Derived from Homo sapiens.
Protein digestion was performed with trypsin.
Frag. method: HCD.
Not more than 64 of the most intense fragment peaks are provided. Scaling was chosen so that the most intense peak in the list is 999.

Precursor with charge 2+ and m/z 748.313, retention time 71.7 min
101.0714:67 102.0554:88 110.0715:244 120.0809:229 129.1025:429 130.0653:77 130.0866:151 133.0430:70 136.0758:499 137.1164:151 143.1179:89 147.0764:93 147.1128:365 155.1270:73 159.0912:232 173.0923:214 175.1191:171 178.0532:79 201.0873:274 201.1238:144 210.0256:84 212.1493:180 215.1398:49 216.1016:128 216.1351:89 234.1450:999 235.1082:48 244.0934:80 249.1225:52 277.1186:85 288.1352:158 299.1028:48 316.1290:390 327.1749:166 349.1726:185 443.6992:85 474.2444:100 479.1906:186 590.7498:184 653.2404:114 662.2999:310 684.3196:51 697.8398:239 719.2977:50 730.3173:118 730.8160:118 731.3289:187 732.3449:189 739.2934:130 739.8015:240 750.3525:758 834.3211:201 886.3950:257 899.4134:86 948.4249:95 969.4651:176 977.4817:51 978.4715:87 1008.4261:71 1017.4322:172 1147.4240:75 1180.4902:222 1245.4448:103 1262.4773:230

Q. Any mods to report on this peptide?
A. Yes, the following: deamidation on N10.

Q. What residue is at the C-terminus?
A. It is lysine (K).

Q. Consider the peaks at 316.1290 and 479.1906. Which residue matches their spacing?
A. Observed difference: 163.0616. Matching residue: tyrosine (Y). Residue mass: 163.0633.

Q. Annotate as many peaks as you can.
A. y2 at 234.1450 | immonium Y at 136.0758 | y1-H2O at 129.1025 | b2 at 316.1290 | y1 at 147.1128 | y6 at 662.2999 | y8 at 886.3950 | immonium H at 110.0715 | parent-NH3^2 at 739.8015 | immonium W at 159.0912 | b10 at 1262.4773 | y10 at 1180.4902 | b6 at 834.3211 | b3 at 479.1906 | y3 at 349.1726 | y10^2 at 590.7498 | y9 at 1017.4322 | a2 at 288.1352 | y1-NH3 at 130.0866 | b10-NH3 at 1245.4448 | y2-H2O at 216.1351 | immonium E at 102.0554 | y8^2 at 443.6992

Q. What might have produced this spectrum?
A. WEYMHSPSEN[Deamidated]SK [0.99]

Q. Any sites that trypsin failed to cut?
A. The peptide contains none.

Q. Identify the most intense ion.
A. Peak m/z 234.1450 -> y2: the last 2 residues (SK), charge 1+.

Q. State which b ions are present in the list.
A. b2, b3, b6 and b10.